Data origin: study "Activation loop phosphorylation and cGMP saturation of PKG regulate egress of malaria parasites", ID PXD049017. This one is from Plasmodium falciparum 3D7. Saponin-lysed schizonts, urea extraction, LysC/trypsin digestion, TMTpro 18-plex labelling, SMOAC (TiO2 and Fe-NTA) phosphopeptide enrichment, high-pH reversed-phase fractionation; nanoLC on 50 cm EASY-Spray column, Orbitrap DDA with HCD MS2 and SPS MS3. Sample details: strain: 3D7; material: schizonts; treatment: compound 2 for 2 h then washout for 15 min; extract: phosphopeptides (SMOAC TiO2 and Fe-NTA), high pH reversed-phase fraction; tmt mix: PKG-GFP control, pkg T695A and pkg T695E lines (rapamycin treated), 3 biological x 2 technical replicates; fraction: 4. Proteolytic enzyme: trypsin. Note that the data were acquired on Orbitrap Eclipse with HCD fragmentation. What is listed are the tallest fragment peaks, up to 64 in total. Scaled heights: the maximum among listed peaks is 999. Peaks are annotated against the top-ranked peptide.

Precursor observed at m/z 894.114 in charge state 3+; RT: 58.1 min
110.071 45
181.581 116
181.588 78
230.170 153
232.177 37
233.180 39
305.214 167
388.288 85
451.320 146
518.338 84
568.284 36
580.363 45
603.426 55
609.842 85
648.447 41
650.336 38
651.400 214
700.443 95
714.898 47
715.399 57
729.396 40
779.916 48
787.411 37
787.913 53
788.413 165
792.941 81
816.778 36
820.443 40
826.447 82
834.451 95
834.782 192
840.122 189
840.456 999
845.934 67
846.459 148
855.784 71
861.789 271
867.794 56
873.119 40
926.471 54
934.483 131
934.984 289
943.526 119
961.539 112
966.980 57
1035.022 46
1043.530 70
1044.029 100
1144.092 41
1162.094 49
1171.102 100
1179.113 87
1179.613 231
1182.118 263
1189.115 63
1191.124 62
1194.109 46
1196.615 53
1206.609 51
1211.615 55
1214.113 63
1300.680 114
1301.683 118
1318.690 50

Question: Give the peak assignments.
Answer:
451.32,y1
580.36,y2
651.40,y3
518.34,b2
926.47,b5
700.44,b4-H3PO4
943.53,b6-H3PO4
1300.68,b9-H3PO4
603.43,a3
305.21,intact tag
1301.68,b9-H3PO4 M+1

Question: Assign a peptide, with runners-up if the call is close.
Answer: (+304.21)-GRLS(+79.97)QDEIDRM(+15.99)VNDAEK(+304.21)
Chance of being right: 0.99